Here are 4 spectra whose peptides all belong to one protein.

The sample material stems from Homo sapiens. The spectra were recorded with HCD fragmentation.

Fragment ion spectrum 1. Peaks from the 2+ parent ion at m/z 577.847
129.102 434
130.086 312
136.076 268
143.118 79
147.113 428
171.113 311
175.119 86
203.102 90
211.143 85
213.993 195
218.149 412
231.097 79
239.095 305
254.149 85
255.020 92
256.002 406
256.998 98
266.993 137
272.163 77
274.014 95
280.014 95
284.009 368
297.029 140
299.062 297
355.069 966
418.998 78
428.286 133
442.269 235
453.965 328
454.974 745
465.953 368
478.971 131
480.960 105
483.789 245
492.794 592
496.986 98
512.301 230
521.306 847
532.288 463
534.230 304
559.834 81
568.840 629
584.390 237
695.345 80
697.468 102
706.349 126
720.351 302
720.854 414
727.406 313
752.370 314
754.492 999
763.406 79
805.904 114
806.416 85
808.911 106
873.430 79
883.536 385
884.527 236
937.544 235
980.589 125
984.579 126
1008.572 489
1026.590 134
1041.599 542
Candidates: {"LGTEGLRPLAK": "99%"}
Annotation:
m/z 147.113: y1
m/z 218.149: y2
m/z 428.286: y4
m/z 584.390: y5
m/z 697.468: y6
m/z 754.492: y7
m/z 883.536: y8
m/z 442.269: y8++
m/z 984.579: y9
m/z 492.794: y9++
m/z 1041.599: y10
m/z 521.306: y10++
m/z 171.113: b2
m/z 272.163: b3
m/z 727.406: b7
m/z 937.544: b9
m/z 1008.572: b10
m/z 129.102: y1-H2O
m/z 130.086: y1-NH3
m/z 483.789: y9-H2O++
m/z 512.301: y10-H2O++
m/z 254.149: b3-H2O
m/z 143.118: a2
m/z 980.589: a10
m/z 568.840: p-H2O++
m/z 203.102: int(TE-CO)
m/z 211.143: int(PL)
m/z 231.097: int(TE)

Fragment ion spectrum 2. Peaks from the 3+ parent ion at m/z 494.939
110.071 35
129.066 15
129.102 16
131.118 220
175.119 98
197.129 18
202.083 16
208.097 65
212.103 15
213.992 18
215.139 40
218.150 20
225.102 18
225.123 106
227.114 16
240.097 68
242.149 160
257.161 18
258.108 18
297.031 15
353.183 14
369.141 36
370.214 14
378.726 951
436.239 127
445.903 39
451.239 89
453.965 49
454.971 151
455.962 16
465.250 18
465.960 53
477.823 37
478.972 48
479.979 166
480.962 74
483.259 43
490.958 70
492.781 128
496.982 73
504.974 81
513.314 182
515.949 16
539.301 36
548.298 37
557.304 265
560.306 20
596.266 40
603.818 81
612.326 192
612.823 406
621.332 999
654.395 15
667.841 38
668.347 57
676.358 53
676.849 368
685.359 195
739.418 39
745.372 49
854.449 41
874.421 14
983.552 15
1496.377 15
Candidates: {"LQQELDSRPQLR": "99%"}
Annotation:
m/z 175.119: y1
m/z 513.314: y4
m/z 257.161: y4++
m/z 378.726: y6++
m/z 436.239: y7++
m/z 492.781: y8++
m/z 557.304: y9++
m/z 621.332: y10++
m/z 685.359: y11++
m/z 242.149: b2
m/z 739.418: y6-NH3
m/z 854.449: y7-NH3
m/z 548.298: y9-H2O++
m/z 612.823: y10-NH3++
m/z 676.358: y11-H2O++
m/z 676.849: y11-NH3++
m/z 225.123: b2-NH3
m/z 353.183: b3-NH3
m/z 240.097: int(QE-H2O)
m/z 258.108: int(QE)

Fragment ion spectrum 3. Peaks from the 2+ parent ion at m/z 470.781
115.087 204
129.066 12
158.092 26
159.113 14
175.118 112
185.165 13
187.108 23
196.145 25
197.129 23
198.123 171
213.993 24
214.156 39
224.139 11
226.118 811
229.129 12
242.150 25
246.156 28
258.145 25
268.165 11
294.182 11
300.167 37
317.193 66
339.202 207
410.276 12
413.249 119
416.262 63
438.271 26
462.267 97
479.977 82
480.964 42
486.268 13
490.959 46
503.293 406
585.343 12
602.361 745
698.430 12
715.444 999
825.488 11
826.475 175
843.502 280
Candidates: {"PQIVSVAAR": "99%"}
Annotation:
m/z 175.118: y1
m/z 246.156: y2
m/z 317.193: y3
m/z 416.262: y4
m/z 503.293: y5
m/z 602.361: y6
m/z 715.444: y7
m/z 843.502: y8
m/z 226.118: b2
m/z 339.202: b3
m/z 438.271: b4
m/z 158.092: y1-NH3
m/z 229.129: y2-NH3
m/z 300.167: y3-NH3
m/z 486.268: y5-NH3
m/z 825.488: y8-H2O
m/z 826.475: y8-NH3
m/z 413.249: y8-H2O++
m/z 198.123: a2
m/z 410.276: a4
m/z 462.267: p-NH3++
m/z 159.113: int(VS-CO)
m/z 187.108: int(VS)
m/z 214.156: int(QI-CO)
m/z 242.150: int(QI)
m/z 258.145: int(SVA)

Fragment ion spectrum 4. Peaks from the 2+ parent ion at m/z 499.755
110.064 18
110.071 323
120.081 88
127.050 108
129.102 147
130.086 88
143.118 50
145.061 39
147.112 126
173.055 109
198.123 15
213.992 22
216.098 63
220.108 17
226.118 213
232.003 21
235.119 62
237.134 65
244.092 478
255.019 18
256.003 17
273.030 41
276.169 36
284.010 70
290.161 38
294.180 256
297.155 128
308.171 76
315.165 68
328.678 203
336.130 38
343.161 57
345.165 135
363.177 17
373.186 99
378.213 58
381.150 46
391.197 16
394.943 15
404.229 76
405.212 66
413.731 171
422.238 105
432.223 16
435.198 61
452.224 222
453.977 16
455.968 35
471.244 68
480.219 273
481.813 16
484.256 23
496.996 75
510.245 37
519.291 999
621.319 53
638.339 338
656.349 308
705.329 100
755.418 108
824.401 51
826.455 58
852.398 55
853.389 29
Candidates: {"GDAVHPQFK": "99%"}
Annotation:
m/z 147.112: y1
m/z 294.180: y2
m/z 422.238: y3
m/z 519.291: y4
m/z 656.349: y5
m/z 328.678: y5++
m/z 755.418: y6
m/z 378.213: y6++
m/z 826.455: y7
m/z 413.731: y7++
m/z 471.244: y8++
m/z 173.055: b2
m/z 244.092: b3
m/z 343.161: b4
m/z 480.219: b5
m/z 705.329: b7
m/z 852.398: b8
m/z 129.102: y1-H2O
m/z 130.086: y1-NH3
m/z 276.169: y2-H2O
m/z 404.229: y3-H2O
m/z 405.212: y3-NH3
m/z 145.061: a2
m/z 216.098: a3
m/z 315.165: a4
m/z 452.224: a5
m/z 824.401: a8
m/z 198.123: int(PQ-CO)
m/z 226.118: int(PQ)
m/z 235.119: int(HP)
m/z 237.134: int(VH)
m/z 308.171: int(AVH)
m/z 363.177: int(HPQ)
m/z 373.186: int(PQF)
m/z 510.245: int(HPQF)
m/z 110.071: immonium H
m/z 120.081: immonium F

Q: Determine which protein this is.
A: Isochorismatase domain-containing protein 2 (ISOC2, Q96AB3).

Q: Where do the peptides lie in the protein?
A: PQIVSVAAR (35-43), LGTEGLRPLAK (72-82), LQQELDSRPQLR (91-102), GDAVHPQFK (170-178).

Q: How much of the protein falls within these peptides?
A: The covered part amounts to 41 of 205 residues (20%).